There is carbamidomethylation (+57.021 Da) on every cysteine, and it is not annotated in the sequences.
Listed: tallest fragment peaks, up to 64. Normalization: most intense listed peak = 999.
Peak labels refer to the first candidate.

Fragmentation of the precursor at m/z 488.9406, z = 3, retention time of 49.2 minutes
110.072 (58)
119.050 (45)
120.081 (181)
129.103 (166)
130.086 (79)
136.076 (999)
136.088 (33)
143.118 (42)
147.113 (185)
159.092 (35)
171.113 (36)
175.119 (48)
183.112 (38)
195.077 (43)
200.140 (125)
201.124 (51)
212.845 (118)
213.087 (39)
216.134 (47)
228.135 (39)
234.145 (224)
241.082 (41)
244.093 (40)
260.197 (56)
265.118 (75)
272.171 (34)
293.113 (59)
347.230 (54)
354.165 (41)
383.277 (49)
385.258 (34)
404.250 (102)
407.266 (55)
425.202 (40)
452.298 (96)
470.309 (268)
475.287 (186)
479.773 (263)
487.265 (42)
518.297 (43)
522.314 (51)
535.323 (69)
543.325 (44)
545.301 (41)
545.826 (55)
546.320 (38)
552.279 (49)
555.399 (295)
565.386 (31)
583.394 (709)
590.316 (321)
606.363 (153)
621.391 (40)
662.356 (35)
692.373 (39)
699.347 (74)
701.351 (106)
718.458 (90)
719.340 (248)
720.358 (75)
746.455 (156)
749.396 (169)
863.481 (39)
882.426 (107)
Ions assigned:
y1 +K: 147.113
y2 +S: 234.145
y3 +I: 347.230
y4 +G: 404.250
y5 +A: 475.287
y6 +D: 590.316
y8 +YE: 882.426
b3 +RLI: 383.277
b4 +S: 470.309
b5 +L: 583.394
b6 +Y: 746.455
y1-H2O: 129.103
y1-NH3: 130.086
y2-H2O: 216.134
y7-H2O: 701.351
b4-H2O: 452.298
b5-H2O: 565.386
a5: 555.399
a6: 718.458
GI-CO internal: 143.118
GI internal: 171.113
IS-H2O internal: 183.112
IS internal: 201.124
DAG internal: 244.093
YE-CO internal: 265.118
YE internal: 293.113
Y immonium: 136.076
Proposed sequence: RLISLYEDAGISK [99%]
PTMs: none
Elemental formula: C65H109N17O21
Calculated monoisotopic mass: 1463.7984 Da
Backbone bonds with an ion: 10 of 12
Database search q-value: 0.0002
Protein: Transaldolase (taldo1, Q6P6Y0)
Residues: 124-136
Protein's organism: Danio rerio
Observed mass: 1463.800 Da
Residues whose order the peaks leave open: R1-I3

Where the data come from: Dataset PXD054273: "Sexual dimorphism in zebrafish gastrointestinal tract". The sample derives from Danio rerio. Conditions of this sample: material: gastrointestinal tract. Digested with trypsin. Setup: Q Exactive HF, HCD.